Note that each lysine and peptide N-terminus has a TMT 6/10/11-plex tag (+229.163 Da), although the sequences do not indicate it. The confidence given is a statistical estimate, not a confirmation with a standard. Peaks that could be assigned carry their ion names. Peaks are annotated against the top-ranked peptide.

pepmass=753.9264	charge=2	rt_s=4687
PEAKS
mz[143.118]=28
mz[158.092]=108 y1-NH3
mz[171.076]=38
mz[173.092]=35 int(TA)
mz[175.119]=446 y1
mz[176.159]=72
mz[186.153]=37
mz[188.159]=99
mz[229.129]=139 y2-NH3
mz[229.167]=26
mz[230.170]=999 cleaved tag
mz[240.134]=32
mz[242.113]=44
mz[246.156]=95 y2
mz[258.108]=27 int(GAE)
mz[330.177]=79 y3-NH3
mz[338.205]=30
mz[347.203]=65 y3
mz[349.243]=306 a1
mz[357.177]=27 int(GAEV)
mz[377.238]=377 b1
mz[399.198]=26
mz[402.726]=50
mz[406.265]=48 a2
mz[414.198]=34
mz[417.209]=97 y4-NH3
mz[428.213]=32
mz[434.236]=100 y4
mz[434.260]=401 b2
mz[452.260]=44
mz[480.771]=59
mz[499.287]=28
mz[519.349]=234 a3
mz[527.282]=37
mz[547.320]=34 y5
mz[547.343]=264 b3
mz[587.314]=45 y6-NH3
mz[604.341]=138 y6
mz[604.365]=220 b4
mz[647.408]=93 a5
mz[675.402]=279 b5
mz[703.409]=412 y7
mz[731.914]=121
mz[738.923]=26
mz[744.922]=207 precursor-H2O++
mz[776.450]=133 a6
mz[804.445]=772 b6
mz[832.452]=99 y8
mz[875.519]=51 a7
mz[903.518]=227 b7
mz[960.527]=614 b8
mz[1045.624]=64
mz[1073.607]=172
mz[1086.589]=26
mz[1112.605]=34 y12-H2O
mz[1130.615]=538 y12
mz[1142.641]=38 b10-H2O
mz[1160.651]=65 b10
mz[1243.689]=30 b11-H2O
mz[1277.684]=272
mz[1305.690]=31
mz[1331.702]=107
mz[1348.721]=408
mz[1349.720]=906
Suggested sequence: FGLGAEVGISTAR (confidence 0.99)
PTMs: only the fixed ones; Elemental formula: C64[13C]4H112N17[15N]O20; Precursor error: -1.5 ppm; Matched intensity: 73%; Bonds covered: 12 of 12; Protein: Delta-1-pyrroline-5-carboxylate synthase (P5CS, Q9VNW6); Position in protein: 719-731; Order not shown by the fragments: none

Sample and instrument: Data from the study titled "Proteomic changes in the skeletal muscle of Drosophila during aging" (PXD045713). Taxonomy: Drosophila melanogaster. The digesting enzyme was trypsin. Peptides were fragmented with HCD and the spectra were recorded on Orbitrap Fusion.